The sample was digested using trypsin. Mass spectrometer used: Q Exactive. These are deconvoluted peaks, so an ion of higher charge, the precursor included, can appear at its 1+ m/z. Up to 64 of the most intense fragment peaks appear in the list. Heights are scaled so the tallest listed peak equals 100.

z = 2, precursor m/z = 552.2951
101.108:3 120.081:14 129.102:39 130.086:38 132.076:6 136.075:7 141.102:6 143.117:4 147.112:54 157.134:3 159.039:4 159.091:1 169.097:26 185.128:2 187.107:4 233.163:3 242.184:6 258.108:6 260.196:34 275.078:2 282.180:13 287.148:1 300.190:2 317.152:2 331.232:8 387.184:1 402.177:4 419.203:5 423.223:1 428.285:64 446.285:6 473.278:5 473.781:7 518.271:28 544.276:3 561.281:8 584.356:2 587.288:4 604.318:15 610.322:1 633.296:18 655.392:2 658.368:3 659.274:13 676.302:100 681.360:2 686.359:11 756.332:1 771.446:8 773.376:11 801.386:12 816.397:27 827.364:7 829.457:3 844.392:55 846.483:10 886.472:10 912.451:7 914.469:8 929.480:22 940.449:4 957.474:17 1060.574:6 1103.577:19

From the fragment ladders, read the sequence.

The precursor has m/z 552.2951 and charge 2+, which gives a neutral mass of 1102.576 Da.

y ladder, starting at 19.018 for water plus a proton, read from the C-terminus:
y1 147.112: +128.094 = K
y2 260.196: +113.084 = L/I
y3 331.232: +71.036 = A
y4 428.285: +97.053 = P
y(n) 846.483: +418.198 = a stretch that the mass alone does not identify
Remaining mass between the last y ion and MH+: 257.10 = a gap that fits A + W, or C(+57.02) + P, or E + Q (order open)

Reading from the N-terminal end, the b series starts at a proton (1.007):
b1 159.039: +158.032 = D with the terminal +43.01
b2 258.108: +99.069 = V
b4 561.281: +303.173 = a gap that fits F + R (order open)
b5 676.302: +115.021 = D
b7 844.392: +168.090 = a gap that fits A + P (order open)
b8 957.474: +113.082 = L/I
From: last b ion; to: whole peptide (MH+ - H2O); difference: 128.10 = K

Together the steps give [Carbamyl]-DV[303.173]DPALK, with each open stretch written as its mass. Mass does not tell L from I, so L stands for either.

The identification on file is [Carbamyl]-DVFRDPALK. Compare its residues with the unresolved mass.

303.173 = FR (calculated 303.170)
Total: 1102.577 Da calculated, 1102.576 Da from the precursor.

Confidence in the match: strong, 90%
Peak labels: 101.108 = immonium K | 120.081 = immonium F | 129.102 = y1-18 | 130.086 = y1-17 | 141.102 = internal PA-28 | 147.112 = y1 | 157.134 = internal AL-28 | 159.039 = b1 | 169.097 = internal PA | 185.128 = internal AL | 242.184 = y2-18 | 258.108 = b2 | 260.196 = y2 | 282.180 = internal PAL | 331.232 = y3 | 387.184 = b6(2+) | 419.203 = internal FRD | 428.285 = y4 | 473.278 = y8(2+) | 518.271 = internal VFRD | 561.281 = b4 | 659.274 = b5-17 | 676.302 = b5 | 756.332 = b6-17 | 816.397 = a7 | 827.364 = b7-17 | 829.457 = y7-17 | 844.392 = b7 | 846.483 = y7 | 929.480 = a8 | 940.449 = b8-17 | 957.474 = b8 | 1103.577 = parent